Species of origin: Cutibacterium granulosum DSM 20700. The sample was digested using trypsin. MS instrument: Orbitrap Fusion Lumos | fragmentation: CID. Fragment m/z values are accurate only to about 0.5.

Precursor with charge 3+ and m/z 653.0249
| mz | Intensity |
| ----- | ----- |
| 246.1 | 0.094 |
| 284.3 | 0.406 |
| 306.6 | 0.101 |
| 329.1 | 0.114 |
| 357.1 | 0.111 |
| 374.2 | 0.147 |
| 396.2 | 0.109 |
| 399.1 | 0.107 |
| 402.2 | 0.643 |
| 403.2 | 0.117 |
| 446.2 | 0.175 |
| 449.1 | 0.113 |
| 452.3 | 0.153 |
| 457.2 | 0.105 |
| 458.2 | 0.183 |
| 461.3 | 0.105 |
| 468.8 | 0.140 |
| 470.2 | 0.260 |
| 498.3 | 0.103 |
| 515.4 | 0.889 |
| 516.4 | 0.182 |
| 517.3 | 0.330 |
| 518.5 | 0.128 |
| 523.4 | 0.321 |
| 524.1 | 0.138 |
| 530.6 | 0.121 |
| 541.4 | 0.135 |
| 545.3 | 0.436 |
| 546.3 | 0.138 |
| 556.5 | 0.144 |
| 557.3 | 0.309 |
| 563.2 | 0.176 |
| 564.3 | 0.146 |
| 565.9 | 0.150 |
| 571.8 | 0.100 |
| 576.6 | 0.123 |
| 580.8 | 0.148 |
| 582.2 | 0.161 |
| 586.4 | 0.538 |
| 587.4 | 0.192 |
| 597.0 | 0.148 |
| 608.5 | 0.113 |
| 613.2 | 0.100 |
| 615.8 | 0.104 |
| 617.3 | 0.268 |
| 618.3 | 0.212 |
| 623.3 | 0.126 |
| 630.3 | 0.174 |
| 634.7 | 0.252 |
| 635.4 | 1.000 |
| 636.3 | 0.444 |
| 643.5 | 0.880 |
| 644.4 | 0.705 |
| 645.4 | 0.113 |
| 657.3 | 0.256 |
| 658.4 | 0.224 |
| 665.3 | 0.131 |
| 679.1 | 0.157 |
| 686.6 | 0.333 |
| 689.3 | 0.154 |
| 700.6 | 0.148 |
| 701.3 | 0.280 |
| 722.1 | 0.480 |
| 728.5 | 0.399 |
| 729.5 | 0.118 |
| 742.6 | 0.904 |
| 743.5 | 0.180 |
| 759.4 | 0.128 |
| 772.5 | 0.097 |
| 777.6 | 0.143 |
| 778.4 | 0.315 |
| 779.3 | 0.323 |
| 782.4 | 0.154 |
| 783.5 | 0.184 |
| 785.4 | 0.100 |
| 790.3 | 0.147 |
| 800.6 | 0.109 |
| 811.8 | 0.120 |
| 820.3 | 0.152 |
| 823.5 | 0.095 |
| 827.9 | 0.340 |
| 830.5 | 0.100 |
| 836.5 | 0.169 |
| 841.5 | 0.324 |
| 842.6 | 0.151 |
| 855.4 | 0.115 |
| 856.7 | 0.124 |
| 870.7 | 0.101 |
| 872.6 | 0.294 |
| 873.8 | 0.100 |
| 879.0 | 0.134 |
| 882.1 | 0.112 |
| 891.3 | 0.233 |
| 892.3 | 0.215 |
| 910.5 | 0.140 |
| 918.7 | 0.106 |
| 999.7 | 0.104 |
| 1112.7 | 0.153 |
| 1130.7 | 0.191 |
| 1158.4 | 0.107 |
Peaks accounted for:
| m/z | ion |
|---|---|
| 515.4 | y4 |
| 402.2 | y3 |
| 586.4 | y5 |
| 722.1 | b16 2+ |
| 728.5 | y7 |
| 827.9 | b18 2+ |
| 686.6 | b15 2+ |
| 778.4 | b17 2+ |
| 557.3 | b5 |
| 701.3 | b7 or y15 2+ |
| 657.3 | y6 or y14 2+ |
| 587.4 | y5 13C |
| 516.4 | y4 13C |
| 565.9 | b12 2+ |
| 729.5 | y7 13C |
| 403.2 | y3 13C |
Assignment: VIC[+57.0215]ALSGGVDSAVAAALVQR (98%)
Formula: C83H145N25O27S
Matched intensity: 25%
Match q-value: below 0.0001
Protein: GMP synthase [glutamine-hydrolyzing] (guaA, U1GDI8)
Position in protein: 220-239
Protein's organism: Cutibacterium granulosum
Neutral mass: 1956.053 Da
Residues the ladder does not order: V1-L5, S6-A12, Q19-R20